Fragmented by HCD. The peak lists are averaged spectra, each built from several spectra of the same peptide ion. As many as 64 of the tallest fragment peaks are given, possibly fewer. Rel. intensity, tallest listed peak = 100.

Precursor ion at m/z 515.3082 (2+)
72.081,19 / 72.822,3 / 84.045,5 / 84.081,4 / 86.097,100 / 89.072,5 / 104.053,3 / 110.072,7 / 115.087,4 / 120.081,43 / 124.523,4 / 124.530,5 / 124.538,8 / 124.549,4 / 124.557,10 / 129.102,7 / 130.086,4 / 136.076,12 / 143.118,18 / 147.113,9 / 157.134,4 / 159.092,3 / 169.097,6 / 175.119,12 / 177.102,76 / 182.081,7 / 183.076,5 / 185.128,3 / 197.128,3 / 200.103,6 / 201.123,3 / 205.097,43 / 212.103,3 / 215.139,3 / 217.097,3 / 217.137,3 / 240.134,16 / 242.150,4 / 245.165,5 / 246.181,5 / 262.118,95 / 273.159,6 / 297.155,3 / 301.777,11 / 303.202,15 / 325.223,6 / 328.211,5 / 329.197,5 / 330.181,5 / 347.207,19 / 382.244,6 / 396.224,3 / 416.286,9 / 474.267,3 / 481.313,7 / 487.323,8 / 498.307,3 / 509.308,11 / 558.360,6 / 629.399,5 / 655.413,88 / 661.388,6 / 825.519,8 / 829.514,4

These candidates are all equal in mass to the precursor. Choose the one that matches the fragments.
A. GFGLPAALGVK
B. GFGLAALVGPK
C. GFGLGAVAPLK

GFGLPAALGVK, choice A. Ion matches (b and y): 11 for A, 6 for B and 6 for C.

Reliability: firm
Explained peaks:
Imm-V: 72.081
Imm-K-NH3: 84.081
Imm-L/I: 86.097
Imm-F: 120.081
y1-H2O: 129.102
y1-NH3: 130.086
y1: 147.113
internal-AL-CO: 157.134
internal-PA: 169.097
a2: 177.102
internal-AL: 185.128
b2: 205.097
internal-PAA: 240.134
internal-ALG: 242.150
y2: 246.181
b3: 262.118
y3: 303.202
y7++: 328.211
y4: 416.286
y5: 487.323
internal-PAALGV: 509.308
y6: 558.360
y7: 655.413
y9: 825.519